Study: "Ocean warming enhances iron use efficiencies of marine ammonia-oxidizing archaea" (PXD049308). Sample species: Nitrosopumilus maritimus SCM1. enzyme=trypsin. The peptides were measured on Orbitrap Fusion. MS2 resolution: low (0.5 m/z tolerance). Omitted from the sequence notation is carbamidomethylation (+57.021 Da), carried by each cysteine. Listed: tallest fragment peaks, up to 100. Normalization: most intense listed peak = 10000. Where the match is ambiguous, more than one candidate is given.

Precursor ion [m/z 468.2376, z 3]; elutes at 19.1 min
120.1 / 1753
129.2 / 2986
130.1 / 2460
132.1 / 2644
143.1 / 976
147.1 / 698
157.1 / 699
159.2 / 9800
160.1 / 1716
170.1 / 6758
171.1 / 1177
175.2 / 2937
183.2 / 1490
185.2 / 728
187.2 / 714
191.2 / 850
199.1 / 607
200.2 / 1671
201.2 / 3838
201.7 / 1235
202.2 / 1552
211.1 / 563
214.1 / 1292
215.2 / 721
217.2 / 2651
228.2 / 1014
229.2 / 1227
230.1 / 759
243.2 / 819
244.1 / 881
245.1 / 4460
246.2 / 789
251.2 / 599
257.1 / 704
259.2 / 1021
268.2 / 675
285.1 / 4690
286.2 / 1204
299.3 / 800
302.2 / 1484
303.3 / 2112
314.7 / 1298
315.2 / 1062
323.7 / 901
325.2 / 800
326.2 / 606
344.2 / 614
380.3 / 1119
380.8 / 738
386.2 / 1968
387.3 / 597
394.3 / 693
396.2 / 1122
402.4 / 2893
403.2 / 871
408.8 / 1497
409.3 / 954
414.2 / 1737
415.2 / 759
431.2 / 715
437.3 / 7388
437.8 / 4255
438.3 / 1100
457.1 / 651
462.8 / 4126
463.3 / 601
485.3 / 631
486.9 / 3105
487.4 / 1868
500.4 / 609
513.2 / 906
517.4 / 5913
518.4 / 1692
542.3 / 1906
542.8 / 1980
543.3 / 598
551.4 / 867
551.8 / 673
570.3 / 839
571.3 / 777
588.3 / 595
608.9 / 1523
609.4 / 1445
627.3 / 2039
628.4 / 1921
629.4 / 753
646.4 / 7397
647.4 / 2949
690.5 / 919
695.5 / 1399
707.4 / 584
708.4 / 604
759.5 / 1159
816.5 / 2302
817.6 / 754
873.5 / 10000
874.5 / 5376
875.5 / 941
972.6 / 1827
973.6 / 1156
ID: WDEVGGLEDVKR, probability 0.99
Formula: C61H95N17O21
Calculated mass: 1401.6888 Da
Mass error: +1.5 ppm
Explained intensity: 43%
From protein: AAA family ATPase, CDC48 subfamily (Nmar_0101, A9A140)
Protein positions: 449-460
Neutral mass: 1401.691 Da
Order taken from the database: none
Peak assignments:
| m/z | ion |
|---|---|
| 175.2 | y1 |
| 303.3 | y2 |
| 402.4 | y3 |
| 517.4 | y4 |
| 259.2 | y4++ |
| 646.4 | y5 |
| 323.7 | y5++ |
| 759.5 | y6 |
| 380.3 | y6++ |
| 816.5 | y7 |
| 408.8 | y7++ |
| 873.5 | y8 |
| 437.3 | y8++ |
| 972.6 | y9 |
| 486.9 | y9++ |
| 608.9 | y11++ |
| 302.2 | b2 |
| 431.2 | b3 |
| 157.1 | y1-H2O |
| 500.4 | y4-NH3 |
| 159.2 | imm W |
| 518.4 | y4 isotope |
| 647.4 | y5 isotope |
| 817.6 | y7 isotope |
| 874.5 | y8 isotope |
| 973.6 | y9 isotope |